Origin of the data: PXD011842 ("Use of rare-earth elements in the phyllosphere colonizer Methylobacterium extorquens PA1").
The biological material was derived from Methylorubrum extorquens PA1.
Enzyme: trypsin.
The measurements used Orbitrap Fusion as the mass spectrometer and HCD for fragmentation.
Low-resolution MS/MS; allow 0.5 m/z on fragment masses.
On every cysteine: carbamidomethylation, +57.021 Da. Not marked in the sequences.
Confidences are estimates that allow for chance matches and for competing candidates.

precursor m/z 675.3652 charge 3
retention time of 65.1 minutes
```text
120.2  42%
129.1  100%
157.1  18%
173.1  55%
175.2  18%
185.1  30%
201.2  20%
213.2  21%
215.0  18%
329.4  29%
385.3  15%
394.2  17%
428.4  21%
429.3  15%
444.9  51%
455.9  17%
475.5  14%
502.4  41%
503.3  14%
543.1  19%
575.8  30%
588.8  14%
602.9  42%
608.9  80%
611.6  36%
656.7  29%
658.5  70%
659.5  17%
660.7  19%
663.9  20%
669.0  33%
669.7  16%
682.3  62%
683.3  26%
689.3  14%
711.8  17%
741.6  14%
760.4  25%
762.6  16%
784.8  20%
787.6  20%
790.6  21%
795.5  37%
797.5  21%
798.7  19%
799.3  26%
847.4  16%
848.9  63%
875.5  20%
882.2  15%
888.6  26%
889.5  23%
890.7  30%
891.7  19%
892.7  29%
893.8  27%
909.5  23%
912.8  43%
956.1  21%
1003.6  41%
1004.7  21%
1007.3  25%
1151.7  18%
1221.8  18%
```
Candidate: SLKVDLFAFDTEGVAQKR
Probability correct: 99%
Calculated monoisotopic mass: 2023.0738 Da
Precursor error: -0.0 ppm
Observed mass: 2023.074 Da
Peak labels:
immonium F: 120.2
a2: 173.1
y1: 175.2
b2: 201.2
b4^2+: 215.0
b3: 329.4
b4: 428.4
y8^2+: 444.9
y4 or y9^2+: 502.4
y10^2+: 575.8
y16^3+: 608.9
y11^2+: 611.6
b6: 656.7
y6: 658.5
y6 isotope: 659.5
p-H2O^3+: 669.7
y13^2+: 741.6
y7: 787.6
b15^2+: 797.5
y14^2+: 799.3
y15^2+: 848.9
y8: 888.6
y16^2+: 912.8
y9: 1003.6
y9 isotope: 1004.7
y11: 1221.8